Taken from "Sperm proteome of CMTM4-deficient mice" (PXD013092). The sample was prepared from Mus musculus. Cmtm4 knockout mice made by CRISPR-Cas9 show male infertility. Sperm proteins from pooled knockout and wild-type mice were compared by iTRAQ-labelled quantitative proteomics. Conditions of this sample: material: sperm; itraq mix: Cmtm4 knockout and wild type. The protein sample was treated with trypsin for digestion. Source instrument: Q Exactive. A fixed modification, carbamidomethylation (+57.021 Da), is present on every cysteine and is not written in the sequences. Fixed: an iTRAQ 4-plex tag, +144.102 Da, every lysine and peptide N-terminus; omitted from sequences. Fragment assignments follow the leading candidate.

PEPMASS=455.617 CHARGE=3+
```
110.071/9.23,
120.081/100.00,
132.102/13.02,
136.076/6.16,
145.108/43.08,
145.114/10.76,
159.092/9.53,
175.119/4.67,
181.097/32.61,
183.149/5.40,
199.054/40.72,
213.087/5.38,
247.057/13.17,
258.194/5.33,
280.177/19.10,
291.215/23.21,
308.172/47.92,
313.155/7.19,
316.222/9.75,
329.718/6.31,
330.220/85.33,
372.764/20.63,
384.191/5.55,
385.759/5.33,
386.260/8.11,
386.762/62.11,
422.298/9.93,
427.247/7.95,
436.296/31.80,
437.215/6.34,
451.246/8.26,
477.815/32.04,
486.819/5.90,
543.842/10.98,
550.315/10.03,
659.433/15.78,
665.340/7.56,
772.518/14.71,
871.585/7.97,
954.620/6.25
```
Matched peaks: 132.10: y(1) +L, 258.19: b(1) +L, 659.43: b(3) +KE, 330.22: b(3)++, 772.52: b(4) +I, 386.76: b(4)++, 871.59: b(5) +V, 436.30: b(5)++, 486.82: b(6)++ +T, 543.84: b(7)++ +N, 954.62: b(6)-H2O, 477.82: b(6)-H2O++, 120.08: imm F, 145.11: tag ion
Sequence: LKEIVTNFL [99%]
Chemical formula: C59[13C]6H109N13[15N]2O16
Matched intensity: 56%
Bond coverage: 7 of 8
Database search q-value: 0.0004
Taxon: Mus musculus
Residues whose order the peaks leave open: K2-E3